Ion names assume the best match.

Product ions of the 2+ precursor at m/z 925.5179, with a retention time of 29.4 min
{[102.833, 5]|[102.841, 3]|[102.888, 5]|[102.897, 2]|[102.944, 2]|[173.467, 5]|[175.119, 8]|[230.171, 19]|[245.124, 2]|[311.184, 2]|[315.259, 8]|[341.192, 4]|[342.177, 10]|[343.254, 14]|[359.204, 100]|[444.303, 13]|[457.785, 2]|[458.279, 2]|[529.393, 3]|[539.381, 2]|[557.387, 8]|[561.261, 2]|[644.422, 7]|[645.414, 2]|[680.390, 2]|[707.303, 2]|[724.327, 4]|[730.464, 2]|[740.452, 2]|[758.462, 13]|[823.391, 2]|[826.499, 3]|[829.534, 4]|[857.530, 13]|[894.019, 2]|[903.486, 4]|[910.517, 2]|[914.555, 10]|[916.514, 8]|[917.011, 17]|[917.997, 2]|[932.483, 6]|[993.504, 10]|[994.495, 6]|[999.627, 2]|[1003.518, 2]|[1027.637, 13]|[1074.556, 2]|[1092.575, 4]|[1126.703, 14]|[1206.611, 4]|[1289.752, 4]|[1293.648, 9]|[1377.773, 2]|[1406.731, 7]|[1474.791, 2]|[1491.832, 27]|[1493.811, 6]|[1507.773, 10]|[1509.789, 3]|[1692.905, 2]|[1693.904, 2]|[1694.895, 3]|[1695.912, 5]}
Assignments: 359.20 y3; 1491.83 b12; 230.17 intact tag; 917.01 parent-NH3++; 1126.70 b9; 343.25 b1; 758.46 b5; 1027.64 b8; 857.53 b6; 444.30 b2; 1507.77 y14; 914.56 b7; 342.18 y3-NH3; 993.50 y9; 1293.65 y12; 916.51 parent-H2O++; 315.26 a1; 557.39 b3; 175.12 y1; 644.42 b4; 1406.73 y13; 724.33 y6; 341.19 y3-H2O; 1092.58 y10; 1206.61 y11; 829.53 a6; 529.39 a3; 823.39 y7; 730.46 a5; 740.45 b5-H2O; 539.38 b3-H2O; 707.30 y6-NH3; 1474.79 b12-NH3; 561.26 y5; 245.12 y2-NH3; 1074.56 y10-H2O
What it could be:
1. (+229.16)-LTLSNVGLVYSDPSR (0.99)
Modified residues: a TMT 6/10/11-plex tag on the N-terminus
Calculated mass: 1849.0148 Da
Share of listed intensity explained: 82%
Bond coverage: 12 of 14
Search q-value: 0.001
Measured neutral mass: 1849.021 Da

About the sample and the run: Derived from Chlamydomonas reinhardtii. Conditions of this sample: material: extracellular vesicles from culture medium. Digested with trypsin. Instrument = Orbitrap Fusion; fragmentation = HCD.